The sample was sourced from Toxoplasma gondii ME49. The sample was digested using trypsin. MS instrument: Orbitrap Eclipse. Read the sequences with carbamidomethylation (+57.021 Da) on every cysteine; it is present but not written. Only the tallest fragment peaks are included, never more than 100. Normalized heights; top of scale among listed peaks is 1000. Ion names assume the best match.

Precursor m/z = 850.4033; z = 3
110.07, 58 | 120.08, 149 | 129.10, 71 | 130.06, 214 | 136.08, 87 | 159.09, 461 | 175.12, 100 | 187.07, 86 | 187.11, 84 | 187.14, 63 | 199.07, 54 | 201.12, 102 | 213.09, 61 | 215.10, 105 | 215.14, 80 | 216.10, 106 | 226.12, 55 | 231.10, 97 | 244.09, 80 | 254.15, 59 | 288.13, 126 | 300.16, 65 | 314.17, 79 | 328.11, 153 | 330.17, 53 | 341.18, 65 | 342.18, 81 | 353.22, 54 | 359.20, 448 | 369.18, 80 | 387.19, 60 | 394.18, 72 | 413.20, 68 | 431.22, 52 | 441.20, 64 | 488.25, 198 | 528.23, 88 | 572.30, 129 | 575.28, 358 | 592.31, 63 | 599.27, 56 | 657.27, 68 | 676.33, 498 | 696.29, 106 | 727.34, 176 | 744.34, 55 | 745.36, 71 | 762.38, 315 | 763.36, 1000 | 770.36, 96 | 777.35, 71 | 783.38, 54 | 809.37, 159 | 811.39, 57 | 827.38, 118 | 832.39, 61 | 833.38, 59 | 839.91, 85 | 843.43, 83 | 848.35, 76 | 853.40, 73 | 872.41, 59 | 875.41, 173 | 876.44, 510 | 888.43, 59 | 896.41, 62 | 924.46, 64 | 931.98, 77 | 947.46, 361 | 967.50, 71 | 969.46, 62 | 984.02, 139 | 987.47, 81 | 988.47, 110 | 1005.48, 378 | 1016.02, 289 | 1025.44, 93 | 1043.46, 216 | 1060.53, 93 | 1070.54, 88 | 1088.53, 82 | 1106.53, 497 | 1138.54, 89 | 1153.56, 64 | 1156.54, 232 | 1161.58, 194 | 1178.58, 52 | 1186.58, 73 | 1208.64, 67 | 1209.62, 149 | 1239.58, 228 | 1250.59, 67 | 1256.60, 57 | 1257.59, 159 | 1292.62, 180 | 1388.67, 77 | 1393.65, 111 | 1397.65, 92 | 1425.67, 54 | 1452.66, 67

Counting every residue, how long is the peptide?
Number of residues: 23.

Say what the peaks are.
175.12 y1, 359.20 y3, 488.25 y4, 575.28 y5, 676.33 y6, 763.36 y7, 876.44 y8, 1005.48 y9, 1106.53 y10, 1292.62 y11, 1393.65 y12, 187.07 b2, 300.16 b3, 387.19 b4, 599.27 b6, 827.38 b8, 1043.46 b10, 1156.54 b11, 1257.59 b12, 342.18 y3-NH3, 745.36 y7-H2O, 987.47 y9-H2O, 988.47 y9-NH3, 1088.53 y10-H2O, 853.40 y15-NH3^2+, 369.18 b4-H2O, 696.29 b7-H2O, 809.37 b8-H2O, 896.41 b9-H2O, 1025.44 b10-H2O, 1138.54 b11-H2O, 1239.58 b12-H2O, 1425.67 b13-H2O, 187.14 IT-CO internal, 201.12 LS internal, 213.09 PD internal, 215.14 IT internal, 231.10 TE internal, 288.13 TW internal, 328.11 PDD internal, 330.17 ISE internal, 413.20 LSPD internal, 431.22 SEIT internal, 441.20 PDDI internal, 528.23 PDDIS internal, 657.27 PDDISE internal, 159.09 imm. W

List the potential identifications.
1. EGLSPDDISEITWTELSTSEPSR (0.99)

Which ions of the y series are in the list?
y1, y3, y4, y5, y6, y7, y8, y9, y10, y11 and y12.

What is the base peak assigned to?
Ion y7 is the peak at m/z 763.36: the last 7 residues (STSEPSR), charge 1+.